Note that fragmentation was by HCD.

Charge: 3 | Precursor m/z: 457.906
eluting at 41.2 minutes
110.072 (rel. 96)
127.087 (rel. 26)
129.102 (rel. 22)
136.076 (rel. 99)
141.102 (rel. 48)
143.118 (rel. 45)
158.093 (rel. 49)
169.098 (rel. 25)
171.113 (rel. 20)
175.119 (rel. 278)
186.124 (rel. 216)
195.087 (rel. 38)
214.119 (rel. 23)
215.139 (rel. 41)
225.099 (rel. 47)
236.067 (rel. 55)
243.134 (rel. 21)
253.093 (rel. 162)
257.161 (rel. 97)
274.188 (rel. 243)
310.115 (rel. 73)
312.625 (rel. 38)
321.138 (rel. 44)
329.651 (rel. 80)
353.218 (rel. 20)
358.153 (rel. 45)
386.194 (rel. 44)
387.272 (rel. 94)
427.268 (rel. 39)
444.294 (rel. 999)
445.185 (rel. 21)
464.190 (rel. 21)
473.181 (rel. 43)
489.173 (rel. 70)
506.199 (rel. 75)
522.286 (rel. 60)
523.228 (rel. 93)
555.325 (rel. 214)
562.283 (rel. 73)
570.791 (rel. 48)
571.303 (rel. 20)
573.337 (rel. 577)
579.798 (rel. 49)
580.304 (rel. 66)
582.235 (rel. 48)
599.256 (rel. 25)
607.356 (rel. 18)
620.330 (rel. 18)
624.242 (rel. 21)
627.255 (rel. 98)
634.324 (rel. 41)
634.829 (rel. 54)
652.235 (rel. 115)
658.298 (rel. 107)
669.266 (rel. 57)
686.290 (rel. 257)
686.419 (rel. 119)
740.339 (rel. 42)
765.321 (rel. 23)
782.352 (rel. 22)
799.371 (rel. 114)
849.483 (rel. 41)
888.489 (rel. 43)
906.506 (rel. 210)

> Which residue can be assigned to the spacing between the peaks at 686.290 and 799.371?
Peak-to-peak difference 113.081; matches leucine or isoleucine (L/I), residue mass 113.084.

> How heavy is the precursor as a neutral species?
1370.696 Da, the result of (m/z minus 1.00728) times 3.

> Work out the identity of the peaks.
mz,ion
110.07,imm. H
136.08,imm. Y
143.12,int. GL-CO
158.09,y(1)-NH3
171.11,int. GL
175.12,y(1)
186.12,a(2)
195.09,int. HG
214.12,b(2)
215.14,int. LE-CO
225.10,int. DH-CO
243.13,int. LE
253.09,int. DH
257.16,y(2)-NH3
274.19,y(2)
310.12,int. DHG
358.15,int. HGY
387.27,y(3)
427.27,y(4)-NH3
444.29,y(4)
473.18,int. DHGY
506.20,b(5)-NH3
522.29,y(9)²⁺
523.23,b(5)
555.33,y(5)-H2O
570.79,y(10)-H2O²⁺
573.34,y(5)
579.80,y(10)²⁺
580.30,y(10)²⁺ iso1
620.33,y(11)-H2O²⁺
658.30,a(6)
669.27,b(6)-NH3
686.29,b(6)
686.42,y(6)
782.35,b(7)-NH3
799.37,b(7)
849.48,y(7)
888.49,y(8)-H2O
906.51,y(8)

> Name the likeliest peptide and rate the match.
1. NVDHGYLEGLVR (prob. 99%)